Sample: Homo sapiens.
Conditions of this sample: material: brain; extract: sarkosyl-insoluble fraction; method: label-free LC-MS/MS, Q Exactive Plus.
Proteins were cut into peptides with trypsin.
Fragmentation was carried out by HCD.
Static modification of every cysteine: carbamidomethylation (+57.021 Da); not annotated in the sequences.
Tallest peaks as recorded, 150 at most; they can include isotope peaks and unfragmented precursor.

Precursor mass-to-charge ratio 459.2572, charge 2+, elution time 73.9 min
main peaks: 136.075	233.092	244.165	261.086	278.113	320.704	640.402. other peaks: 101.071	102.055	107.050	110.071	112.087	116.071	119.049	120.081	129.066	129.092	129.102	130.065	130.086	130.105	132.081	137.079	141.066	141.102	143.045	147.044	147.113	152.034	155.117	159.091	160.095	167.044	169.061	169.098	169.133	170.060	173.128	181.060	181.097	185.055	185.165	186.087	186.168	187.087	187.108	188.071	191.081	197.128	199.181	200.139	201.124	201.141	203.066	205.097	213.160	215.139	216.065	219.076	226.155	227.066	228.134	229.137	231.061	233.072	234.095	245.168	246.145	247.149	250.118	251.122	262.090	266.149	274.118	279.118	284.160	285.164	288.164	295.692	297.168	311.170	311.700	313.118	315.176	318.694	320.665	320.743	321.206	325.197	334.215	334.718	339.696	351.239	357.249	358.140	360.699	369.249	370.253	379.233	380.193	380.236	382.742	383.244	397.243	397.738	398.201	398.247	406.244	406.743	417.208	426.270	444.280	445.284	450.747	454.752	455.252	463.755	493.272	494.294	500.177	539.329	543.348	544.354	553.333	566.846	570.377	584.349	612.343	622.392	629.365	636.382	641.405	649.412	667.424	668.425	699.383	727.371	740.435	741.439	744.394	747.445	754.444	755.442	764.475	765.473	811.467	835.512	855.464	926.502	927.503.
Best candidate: YNPVSLPK
Posterior probability: 99%
Molecular formula: C43H68N10O12
Explained intensity: 64%
Species: Homo sapiens
Residues whose order the peaks leave open: none
Labelled peaks: 129.102 is y(1)-H2O, 130.086 is y(1)-NH3, 130.105 is y(1)-H2O 13C, 136.075 is immonium Y, 137.079 is immonium Y 13C, 147.113 is y(1), 169.098 is internal VS-H2O, 169.133 is internal PV-CO, 173.128 is internal SL-CO, 187.108 is internal VS, 197.128 is internal PV, 201.124 is internal SL, 226.155 is y(2)-H2O, 244.165 is y(2), 245.168 is y(2) 13C, 250.118 is a(2), 251.122 is a(2) 13C, 261.086 is b(2)-NH3, 262.090 is b(2)-NH3 13C, 266.149 is internal PVS-H2O, 278.113 is b(2), 279.118 is b(2) 13C, 284.160 is internal PVS, 285.164 is internal PVS 13C, 311.170 is internal NPV, 311.700 is y(6)-H2O 2+, 320.704 is y(6) 2+, 321.206 is y(6) 2+ 13C, 357.249 is y(3), 358.140 is b(3)-NH3, 397.243 is internal PVSL, 398.201 is internal NPVS, 398.247 is internal PVSL 13C, 426.270 is y(4)-H2O, 444.280 is y(4), 445.284 is y(4) 13C, 450.747 is prec-NH3 2+, 494.294 is internal PVSLP, 543.348 is y(5), 544.354 is y(5) 13C, 622.392 is y(6)-H2O, 640.402 is y(6), 641.405 is y(6) 13C, 754.444 is y(7), 755.442 is y(7) 13C